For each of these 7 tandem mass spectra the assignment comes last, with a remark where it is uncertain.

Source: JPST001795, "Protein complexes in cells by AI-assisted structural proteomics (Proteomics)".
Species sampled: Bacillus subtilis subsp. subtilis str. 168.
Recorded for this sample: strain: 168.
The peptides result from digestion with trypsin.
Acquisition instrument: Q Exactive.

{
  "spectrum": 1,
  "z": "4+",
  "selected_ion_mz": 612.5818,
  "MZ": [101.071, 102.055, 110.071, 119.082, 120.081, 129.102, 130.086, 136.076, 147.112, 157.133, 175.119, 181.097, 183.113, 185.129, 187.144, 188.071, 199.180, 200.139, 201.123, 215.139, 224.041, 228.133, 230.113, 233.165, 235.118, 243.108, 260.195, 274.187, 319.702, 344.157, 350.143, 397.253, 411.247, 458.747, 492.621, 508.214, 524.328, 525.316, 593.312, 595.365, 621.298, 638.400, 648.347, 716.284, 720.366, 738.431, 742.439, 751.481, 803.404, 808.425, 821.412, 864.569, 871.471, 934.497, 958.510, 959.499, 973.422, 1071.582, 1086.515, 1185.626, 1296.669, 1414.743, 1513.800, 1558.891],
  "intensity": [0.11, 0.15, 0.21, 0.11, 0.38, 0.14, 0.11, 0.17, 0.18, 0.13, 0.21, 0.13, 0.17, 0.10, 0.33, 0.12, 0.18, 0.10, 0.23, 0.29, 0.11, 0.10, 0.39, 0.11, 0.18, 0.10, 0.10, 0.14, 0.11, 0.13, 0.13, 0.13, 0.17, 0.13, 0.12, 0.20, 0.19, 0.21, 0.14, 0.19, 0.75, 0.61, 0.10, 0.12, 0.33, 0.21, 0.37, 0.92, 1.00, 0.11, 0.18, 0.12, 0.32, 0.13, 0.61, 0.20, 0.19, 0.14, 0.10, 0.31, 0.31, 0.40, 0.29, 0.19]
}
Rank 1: PHDTGLVTLVTQNLSEFALHVR (99%)
Mods: none
Precursor mass error: +0.5 ppm
Taxon: Bacillus subtilis
What each peak is: 101.071 immonium Q | 102.055 immonium E | 110.071 immonium H | 120.081 immonium F | 157.133 int AL-CO | 175.119 y(1) | 183.113 int VT-H2O | 185.129 int AL | 187.144 int TL-CO | 200.139 int NL-CO | 201.123 int VT | 215.139 int TL | 228.133 int NL | 230.113 int TQ | 235.118 b(2) | 243.108 int QN | 274.187 y(2) | 344.157 int TQN | 350.143 b(3) | 411.247 y(3) | 458.747 b(9)-H2O++ | 508.214 b(5) | 524.328 y(4) | 593.312 y(10)++ | 595.365 y(5) | 621.298 b(6) | 648.347 y(11)-H2O++ | 720.366 b(7) | 742.439 y(6) | 803.404 b(8)-H2O | 821.412 b(8) | 871.471 y(7) | 934.497 b(9) | 958.510 y(8) | 1071.582 y(9) | 1185.626 y(10) | 1296.669 y(11)-NH3 | 1414.743 y(12) | 1513.800 y(13)

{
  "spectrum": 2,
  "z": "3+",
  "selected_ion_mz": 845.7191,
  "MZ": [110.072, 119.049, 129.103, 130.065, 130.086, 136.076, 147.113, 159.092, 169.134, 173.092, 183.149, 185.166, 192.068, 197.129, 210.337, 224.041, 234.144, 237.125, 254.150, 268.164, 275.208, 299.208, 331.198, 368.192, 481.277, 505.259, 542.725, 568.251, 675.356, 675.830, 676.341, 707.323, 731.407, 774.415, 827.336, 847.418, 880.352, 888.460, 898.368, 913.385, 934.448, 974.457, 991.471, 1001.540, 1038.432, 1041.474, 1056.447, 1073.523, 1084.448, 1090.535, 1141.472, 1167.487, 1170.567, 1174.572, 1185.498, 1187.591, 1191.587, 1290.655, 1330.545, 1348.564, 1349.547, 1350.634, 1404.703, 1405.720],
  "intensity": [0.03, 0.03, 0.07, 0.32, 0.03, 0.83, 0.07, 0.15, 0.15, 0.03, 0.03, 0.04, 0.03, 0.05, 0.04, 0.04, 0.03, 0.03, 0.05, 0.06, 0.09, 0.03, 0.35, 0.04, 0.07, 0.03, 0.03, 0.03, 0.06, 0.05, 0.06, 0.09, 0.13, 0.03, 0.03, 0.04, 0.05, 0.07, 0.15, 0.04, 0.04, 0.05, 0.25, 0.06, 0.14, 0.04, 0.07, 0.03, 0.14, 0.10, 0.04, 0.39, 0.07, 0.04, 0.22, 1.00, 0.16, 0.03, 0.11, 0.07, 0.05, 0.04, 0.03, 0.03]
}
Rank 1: LN(-nh3)GYHGDSAWTYPVGNISDDDKK (70%)
What each peak is: 110.072 immonium H | 129.103 y(1)-H2O | 130.086 y(1)-NH3 | 136.076 immonium Y | 147.113 y(1) | 159.092 immonium W | 169.134 int PV-CO | 197.129 int PV | 254.150 int PVG | 275.208 y(2) | 368.192 int PVGN | 481.277 int PVGNI | 505.259 y(4) | 542.725 b(10)++ | 568.251 b(5) | 675.830 y(12)++ | 707.323 y(6) | 827.336 b(8) | 880.352 b(9)-H2O | 898.368 b(9) | 934.448 y(8) | 991.471 y(9) | 1056.447 a(10) | 1084.448 b(10) | 1090.535 y(10) | 1167.487 b(11)-H2O | 1170.567 y(11)-NH3 | 1185.498 b(11) | 1187.591 y(11) | 1330.545 b(12)-H2O | 1348.564 b(12)

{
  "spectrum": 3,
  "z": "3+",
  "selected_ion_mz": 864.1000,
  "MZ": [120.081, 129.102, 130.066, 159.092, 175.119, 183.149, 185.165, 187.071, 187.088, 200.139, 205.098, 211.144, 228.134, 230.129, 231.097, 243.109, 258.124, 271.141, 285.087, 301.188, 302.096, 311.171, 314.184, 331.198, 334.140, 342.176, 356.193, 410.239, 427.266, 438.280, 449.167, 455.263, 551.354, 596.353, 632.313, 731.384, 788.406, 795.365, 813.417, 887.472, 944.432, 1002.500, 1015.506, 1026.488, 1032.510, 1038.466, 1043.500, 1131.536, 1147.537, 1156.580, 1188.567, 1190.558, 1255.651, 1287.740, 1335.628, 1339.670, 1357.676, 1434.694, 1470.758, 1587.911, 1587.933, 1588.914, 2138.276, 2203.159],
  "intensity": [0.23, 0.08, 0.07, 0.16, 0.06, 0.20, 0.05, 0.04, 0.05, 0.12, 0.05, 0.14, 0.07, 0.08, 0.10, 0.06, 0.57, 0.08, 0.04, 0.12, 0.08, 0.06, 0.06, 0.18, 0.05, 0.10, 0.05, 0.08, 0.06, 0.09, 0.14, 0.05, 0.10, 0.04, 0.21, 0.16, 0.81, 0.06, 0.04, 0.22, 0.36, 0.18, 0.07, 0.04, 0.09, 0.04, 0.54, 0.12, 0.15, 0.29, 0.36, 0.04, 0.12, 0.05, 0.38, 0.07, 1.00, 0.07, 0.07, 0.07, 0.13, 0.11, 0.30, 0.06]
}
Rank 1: TELKNDENVLVFGEDVGVN(-nh3)GGVFR (70%)
What each peak is: 120.081 immonium F | 175.119 y(1) | 187.071 int GE | 205.098 int FG | 231.097 b(2) | 302.096 int GED | 334.140 int FGE | 342.176 b(6)-H2O++ | 449.167 int FGED | 632.313 y(6) | 731.384 y(7) | 788.406 y(8) | 887.472 y(9) | 944.432 b(8) | 1002.500 y(10) | 1015.506 a(9) | 1043.500 b(9) | 1131.536 y(11) | 1156.580 b(10) | 1188.567 y(12) | 1255.651 b(11) | 1335.628 y(13) | 1434.694 y(14)

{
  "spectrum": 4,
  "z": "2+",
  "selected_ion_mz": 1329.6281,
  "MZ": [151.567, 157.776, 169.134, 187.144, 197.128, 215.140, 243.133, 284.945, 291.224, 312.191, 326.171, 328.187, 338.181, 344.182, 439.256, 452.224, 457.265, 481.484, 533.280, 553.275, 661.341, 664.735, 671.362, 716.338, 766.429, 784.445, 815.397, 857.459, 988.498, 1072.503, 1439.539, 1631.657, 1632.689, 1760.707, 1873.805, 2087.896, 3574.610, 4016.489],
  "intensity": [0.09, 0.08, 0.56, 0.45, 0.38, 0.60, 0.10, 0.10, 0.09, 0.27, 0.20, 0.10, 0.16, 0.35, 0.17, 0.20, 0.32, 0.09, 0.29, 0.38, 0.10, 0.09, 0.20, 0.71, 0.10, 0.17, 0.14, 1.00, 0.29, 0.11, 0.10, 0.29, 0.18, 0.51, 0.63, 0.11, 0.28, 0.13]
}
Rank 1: LETLIDVLEDDDDVQEVYTNYR isolated at M+1 (99%)
Mods: none
Taxon: Bacillus subtilis
What each peak is: 215.140 a(2) | 243.133 b(2) | 326.171 b(3)-H2O | 328.187 int IDV | 338.181 y(2) | 344.182 b(3) | 439.256 b(4)-H2O | 452.224 y(3) | 457.265 b(4) | 553.275 y(4) | 716.338 y(5) | 766.429 b(7)-H2O | 784.445 b(7) | 815.397 y(6) | 1072.503 y(8) | 1631.657 y(13) | 1760.707 y(14) | 1873.805 y(15) | 2087.896 y(17)

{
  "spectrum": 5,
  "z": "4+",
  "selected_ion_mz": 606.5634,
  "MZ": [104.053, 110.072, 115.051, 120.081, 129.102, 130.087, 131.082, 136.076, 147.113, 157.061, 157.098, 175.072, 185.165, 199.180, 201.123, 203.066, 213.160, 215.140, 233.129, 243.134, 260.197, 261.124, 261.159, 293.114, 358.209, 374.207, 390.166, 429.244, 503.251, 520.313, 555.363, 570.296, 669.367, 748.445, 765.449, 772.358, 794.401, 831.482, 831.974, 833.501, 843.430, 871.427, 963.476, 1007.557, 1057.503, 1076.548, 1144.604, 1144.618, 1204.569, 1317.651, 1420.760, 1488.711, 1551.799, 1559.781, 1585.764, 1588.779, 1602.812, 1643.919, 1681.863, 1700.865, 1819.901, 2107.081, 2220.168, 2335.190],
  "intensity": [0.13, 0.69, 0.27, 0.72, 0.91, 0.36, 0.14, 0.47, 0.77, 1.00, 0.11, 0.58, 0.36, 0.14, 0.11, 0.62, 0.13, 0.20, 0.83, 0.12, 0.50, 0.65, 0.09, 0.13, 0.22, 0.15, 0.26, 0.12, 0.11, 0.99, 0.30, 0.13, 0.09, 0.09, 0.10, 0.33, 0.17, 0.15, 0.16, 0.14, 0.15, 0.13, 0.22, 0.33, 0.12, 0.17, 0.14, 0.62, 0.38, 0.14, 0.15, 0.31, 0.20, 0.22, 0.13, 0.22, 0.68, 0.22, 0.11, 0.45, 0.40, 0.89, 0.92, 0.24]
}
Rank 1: SDIGRENVMYIHC[+71.0371]TLVPYIK isolated at M+1 (90%)
Taxon: Bacillus subtilis
What each peak is: 104.053 immonium M | 110.072 immonium H | 129.102 y(1)-H2O | 130.087 y(1)-NH3 | 136.076 immonium Y | 147.113 y(1) | 175.072 a(2) | 185.165 int LV-CO | 203.066 b(2) | 213.160 int LV | 215.140 int TL | 233.129 int PY-CO | 260.197 y(2) | 261.124 int PY | 374.207 int PYI | 520.313 y(4) | 772.358 b(7) | 843.430 a(8) | 871.427 b(8) | 1007.557 y(8) | 1144.618 y(9) | 1420.760 y(11) | 1551.799 y(12) | 2107.081 y(17) | 2220.168 y(18) | 2335.190 y(19)

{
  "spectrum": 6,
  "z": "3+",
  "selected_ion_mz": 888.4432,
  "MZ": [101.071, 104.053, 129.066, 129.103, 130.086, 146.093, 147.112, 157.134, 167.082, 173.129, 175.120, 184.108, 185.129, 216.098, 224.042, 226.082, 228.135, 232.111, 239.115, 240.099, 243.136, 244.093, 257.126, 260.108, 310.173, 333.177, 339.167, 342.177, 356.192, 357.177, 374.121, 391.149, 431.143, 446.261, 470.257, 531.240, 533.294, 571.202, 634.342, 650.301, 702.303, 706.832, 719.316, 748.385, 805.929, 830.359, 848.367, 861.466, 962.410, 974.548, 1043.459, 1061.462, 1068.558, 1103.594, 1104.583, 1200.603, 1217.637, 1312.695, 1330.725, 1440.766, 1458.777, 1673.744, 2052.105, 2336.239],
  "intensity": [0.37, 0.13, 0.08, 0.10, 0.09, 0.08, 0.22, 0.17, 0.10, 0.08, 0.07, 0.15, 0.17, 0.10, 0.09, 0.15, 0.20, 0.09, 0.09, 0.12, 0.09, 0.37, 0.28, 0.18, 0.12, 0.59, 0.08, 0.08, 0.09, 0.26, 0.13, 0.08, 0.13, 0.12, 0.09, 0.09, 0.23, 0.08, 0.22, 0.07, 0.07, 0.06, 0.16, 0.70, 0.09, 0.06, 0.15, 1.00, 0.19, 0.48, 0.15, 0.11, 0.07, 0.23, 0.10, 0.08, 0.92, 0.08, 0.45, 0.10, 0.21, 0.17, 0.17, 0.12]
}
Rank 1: QMM(ox)GSALENVQQLNEIINTSIGEK (80%); alternatively QM(ox)MGSALENVQQLNEIINTSIGEK (10%)
The fragments leave the site open.
Taxon: Bacillus subtilis
What each peak is (first sequence): 101.071 a(1) | 104.053 immonium M | 129.103 y(1)-H2O | 130.086 y(1)-NH3 | 147.112 y(1) | 157.134 int AL-CO | 185.129 int AL | 216.098 int NT | 226.082 int EN-H2O | 228.135 int VQ | 232.111 a(2) | 243.136 int LE | 244.093 int EN | 257.126 int QQ | 260.108 b(2) | 333.177 y(3) | 339.167 int LEN-H2O | 342.177 int NVQ | 356.192 int VQQ | 357.177 int LEN | 446.261 y(4) | 533.294 y(5) | 634.342 y(6) | 748.385 y(7) | 861.466 y(8) | 974.548 y(9) | 1103.594 y(10) | 1200.603 y(11)-NH3 | 1217.637 y(11) | 1312.695 y(12)-H2O | 1330.725 y(12) | 1440.766 y(13)-H2O | 1458.777 y(13)

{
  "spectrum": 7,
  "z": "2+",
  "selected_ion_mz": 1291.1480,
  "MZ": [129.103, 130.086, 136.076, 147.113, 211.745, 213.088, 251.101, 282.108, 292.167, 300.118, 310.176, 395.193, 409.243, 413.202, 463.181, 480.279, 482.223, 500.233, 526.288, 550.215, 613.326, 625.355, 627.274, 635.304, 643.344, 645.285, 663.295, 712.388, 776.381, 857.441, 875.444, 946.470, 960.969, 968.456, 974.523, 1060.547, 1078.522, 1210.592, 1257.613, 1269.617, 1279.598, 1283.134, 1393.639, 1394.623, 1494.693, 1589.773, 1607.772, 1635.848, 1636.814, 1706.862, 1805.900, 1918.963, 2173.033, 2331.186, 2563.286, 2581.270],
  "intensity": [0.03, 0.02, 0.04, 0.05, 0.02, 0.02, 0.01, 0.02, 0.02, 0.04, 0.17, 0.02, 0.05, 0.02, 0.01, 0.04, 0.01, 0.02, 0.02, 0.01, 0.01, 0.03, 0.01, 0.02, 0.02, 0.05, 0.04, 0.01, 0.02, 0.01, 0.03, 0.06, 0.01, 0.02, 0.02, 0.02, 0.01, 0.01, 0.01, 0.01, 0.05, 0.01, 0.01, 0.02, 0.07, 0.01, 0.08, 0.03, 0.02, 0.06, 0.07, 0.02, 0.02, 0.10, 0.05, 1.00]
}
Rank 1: YSPDSIIVVLTNPVDAMTYAVYK with a sodium ion in place of a proton (+21.982 Da); the site is not settled (90%)
Taxon: Bacillus subtilis
What each peak is: 129.103 y(1)-H2O | 130.086 y(1)-NH3 | 136.076 immonium Y | 147.113 y(1) | 213.088 int PD | 251.101 b(2) | 282.108 int SPD-H2O | 292.167 y(2)-H2O | 300.118 int SPD | 310.176 y(2) | 409.243 y(3) | 413.202 int PDSI | 463.181 b(4) | 480.279 y(4) | 526.288 int PDSII | 550.215 b(5) | 625.355 int PDSIIV | 635.304 a(6) | 643.344 y(5) | 645.285 b(6)-H2O | 663.295 b(6) | 776.381 b(7) | 857.441 b(8)-H2O | 875.444 b(8) | 946.470 y(8) | 974.523 b(9) | 1279.598 y(11) | 1393.639 y(12) | 1494.693 y(13) | 1589.773 y(14)-H2O | 1607.772 y(14) | 1635.848 b(15) | 1706.862 b(16) | 1805.900 y(16) | 1918.963 y(17) | 2173.033 b(20) | 2331.186 y(21) | 2581.270 precursor